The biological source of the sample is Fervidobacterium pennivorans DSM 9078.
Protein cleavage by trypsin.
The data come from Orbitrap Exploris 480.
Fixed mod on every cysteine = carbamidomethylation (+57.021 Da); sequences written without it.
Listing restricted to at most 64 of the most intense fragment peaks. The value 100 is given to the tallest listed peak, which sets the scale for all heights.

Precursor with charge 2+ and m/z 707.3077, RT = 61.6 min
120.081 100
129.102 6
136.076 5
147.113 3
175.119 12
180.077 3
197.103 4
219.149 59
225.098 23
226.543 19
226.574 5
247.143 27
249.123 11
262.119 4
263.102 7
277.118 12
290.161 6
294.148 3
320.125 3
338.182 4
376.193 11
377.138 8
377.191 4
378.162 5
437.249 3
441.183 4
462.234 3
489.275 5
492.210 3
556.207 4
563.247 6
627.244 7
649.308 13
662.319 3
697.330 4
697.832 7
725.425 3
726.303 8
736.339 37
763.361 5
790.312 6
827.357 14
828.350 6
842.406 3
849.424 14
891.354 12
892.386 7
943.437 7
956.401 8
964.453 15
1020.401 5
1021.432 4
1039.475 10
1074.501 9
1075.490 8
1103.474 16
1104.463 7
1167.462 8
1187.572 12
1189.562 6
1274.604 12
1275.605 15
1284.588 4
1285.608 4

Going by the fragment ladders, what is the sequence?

Converting the precursor at m/z 707.3077 (2+) to neutral mass gives 1412.601 Da.

Series: y; read from: C-terminus; start: water plus a proton (19.018):
y1 147.113: +128.095 = K
y2 294.148: +147.035 = M(+15.99)
y3 441.183: +147.035 = M(+15.99)
y4 556.207: +115.024 = D
y5 627.244: +71.037 = A
y6 790.312: +163.068 = Y
y7 891.354: +101.042 = T
y8 1020.401: +129.047 = E
y9 1167.462: +147.061 = F
Between the last y ion and the whole peptide (MH+): 246.15 = possibly F + V

Combined: <gap 246.15>FETYADM(ox)M(ox)K. These steps give only the mass of each gap.

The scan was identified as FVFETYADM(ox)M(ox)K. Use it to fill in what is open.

246.15 = FV (calculated 246.137)
The whole peptide comes to 1412.599 Da, against 1412.601 measured.

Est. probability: 99%
Annotation: [(120.081, "immonium F"), (219.149, "a2"), (247.143, "b2"), (1103.474, "y9-CH4SO"), (827.357, "y7-CH4SO"), (891.354, "y7"), (277.118, "y2-NH3"), (1167.462, "y9"), (956.401, "y8-CH4SO"), (627.244, "y5"), (563.247, "y5-CH4SO"), (790.312, "y6"), (129.102, "y1-H2O"), (1020.401, "y8"), (136.076, "immonium Y"), (556.207, "y4"), (441.183, "y3"), (492.210, "y4-CH4SO"), (147.113, "y1"), (294.148, "y2")]